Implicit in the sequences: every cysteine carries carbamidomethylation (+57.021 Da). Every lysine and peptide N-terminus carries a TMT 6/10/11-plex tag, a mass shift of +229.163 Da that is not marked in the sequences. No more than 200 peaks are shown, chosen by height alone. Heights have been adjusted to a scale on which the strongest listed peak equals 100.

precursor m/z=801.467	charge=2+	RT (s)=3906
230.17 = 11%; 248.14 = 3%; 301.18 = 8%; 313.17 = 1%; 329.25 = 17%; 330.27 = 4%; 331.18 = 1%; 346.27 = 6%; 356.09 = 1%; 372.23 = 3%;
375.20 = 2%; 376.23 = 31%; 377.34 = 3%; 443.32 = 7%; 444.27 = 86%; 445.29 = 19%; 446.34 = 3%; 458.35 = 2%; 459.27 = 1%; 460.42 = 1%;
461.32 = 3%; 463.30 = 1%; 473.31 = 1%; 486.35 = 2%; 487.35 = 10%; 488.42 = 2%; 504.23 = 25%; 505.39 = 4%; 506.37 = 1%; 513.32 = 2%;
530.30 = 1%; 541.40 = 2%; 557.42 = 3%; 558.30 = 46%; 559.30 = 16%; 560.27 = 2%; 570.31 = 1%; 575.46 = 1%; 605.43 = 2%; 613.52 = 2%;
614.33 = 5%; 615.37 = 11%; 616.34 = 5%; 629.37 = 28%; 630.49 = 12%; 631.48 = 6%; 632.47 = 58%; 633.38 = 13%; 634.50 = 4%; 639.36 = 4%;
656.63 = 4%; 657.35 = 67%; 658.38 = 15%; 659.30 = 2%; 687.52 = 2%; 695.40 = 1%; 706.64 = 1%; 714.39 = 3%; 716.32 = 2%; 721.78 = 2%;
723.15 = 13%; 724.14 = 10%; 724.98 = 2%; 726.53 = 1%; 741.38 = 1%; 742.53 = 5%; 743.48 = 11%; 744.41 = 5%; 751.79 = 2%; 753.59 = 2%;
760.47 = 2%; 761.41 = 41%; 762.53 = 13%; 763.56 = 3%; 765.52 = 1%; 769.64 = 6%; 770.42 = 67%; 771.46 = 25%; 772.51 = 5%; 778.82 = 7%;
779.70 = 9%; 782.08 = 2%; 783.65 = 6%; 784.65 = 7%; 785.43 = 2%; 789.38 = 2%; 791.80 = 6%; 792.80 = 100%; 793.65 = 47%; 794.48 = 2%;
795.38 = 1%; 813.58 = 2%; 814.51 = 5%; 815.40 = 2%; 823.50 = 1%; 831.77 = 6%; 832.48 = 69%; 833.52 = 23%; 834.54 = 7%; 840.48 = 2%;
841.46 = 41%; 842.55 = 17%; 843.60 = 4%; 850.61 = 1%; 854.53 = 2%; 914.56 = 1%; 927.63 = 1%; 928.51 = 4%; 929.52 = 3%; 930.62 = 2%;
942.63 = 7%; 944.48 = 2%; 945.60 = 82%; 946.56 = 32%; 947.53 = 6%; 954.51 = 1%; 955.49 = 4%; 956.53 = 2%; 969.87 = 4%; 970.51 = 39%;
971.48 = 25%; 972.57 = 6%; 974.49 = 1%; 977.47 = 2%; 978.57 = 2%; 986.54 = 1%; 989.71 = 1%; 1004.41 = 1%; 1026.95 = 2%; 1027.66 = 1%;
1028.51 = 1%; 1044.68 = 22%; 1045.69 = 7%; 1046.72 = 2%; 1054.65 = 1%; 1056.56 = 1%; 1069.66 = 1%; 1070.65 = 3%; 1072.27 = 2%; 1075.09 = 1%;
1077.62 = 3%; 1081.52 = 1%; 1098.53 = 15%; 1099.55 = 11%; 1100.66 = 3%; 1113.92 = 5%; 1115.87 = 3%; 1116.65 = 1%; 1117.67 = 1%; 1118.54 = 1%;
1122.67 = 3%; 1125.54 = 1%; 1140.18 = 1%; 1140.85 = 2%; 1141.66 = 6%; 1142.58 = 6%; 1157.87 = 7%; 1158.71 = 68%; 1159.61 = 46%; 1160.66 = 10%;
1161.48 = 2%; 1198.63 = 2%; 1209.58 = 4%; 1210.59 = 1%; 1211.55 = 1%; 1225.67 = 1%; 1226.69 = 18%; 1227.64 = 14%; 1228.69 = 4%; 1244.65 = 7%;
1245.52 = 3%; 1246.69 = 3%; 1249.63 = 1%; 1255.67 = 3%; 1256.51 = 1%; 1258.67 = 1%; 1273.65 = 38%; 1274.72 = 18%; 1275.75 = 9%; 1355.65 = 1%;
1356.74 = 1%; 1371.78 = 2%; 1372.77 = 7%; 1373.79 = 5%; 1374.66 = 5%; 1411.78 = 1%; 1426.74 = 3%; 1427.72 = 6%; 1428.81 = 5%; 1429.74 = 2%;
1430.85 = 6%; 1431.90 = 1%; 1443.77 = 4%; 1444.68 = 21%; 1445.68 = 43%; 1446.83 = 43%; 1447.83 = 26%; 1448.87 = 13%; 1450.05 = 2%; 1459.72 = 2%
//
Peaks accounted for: y(1) +K 376.23, y(2) +Q 504.23, y(3) +Q 632.47, y(4) +E 761.41, y(5) +A 832.48, y(6) +L 945.60, y(7) +V 1044.68, y(8) +N 1158.71, y(9) +D 1273.65, b(1) +V 329.25, b(2) +D 444.27, b(3) +N 558.30, b(4) +V 657.35, b(5) +L 770.42, b(6) +A 841.46, b(7) +E 970.51, b(8) +Q 1098.53, b(9) +Q 1226.69, y(2)-NH3 487.35, y(3)-H2O 614.33, y(3)-NH3 615.37, y(4)-H2O 743.48, y(5)-H2O 814.51, y(6)-NH3 928.51, y(8)-NH3 1141.66, y(9)-H2O 1255.67, b(4)-H2O 639.36, b(9)-NH3 1209.58, a(1) 301.18, a(4) 629.37, prec-H2O++ 792.80, y(1) isotope 377.34, b(2) isotope 445.29, y(2)-NH3 isotope 488.42, y(2) isotope 505.39, b(3) isotope 559.30, y(3)-NH3 isotope 616.34, y(3) isotope 633.38, b(4) isotope 658.38, y(4) isotope 762.53, b(5) isotope 771.46, y(5) isotope 833.52, b(6) isotope 842.55, y(6)-NH3 isotope 929.52, y(6) isotope 946.56, b(7) isotope 971.48, y(7) isotope 1045.69, b(8) isotope 1099.55, y(8) isotope 1159.61, b(9)-NH3 isotope 1210.59, b(9) isotope 1227.64, y(9)-H2O isotope 1256.51, y(9) isotope 1274.72
Candidate sequences: {"VDNVLAEQQK": "99%"}
Modified residues: only the fixed ones; Chemical formula: C64[13C]8H122N16[15N]2O22; Monoisotopic mass: 1600.9190 Da; Matched intensity: 68%; Bond coverage: 9 of 9; Precursor neutral mass: 1600.919 Da

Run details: organism=Synechococcus elongatus PCC 7942 = FACHB-805. Experimental condition: strain: PCC 7942; time: dawn; extract: soluble supernatant fraction. Protein digestion was performed with trypsin. Acquisition details: instrument Orbitrap Fusion Lumos, fragmentation CID. Fragment tolerance: 0.5 m/z.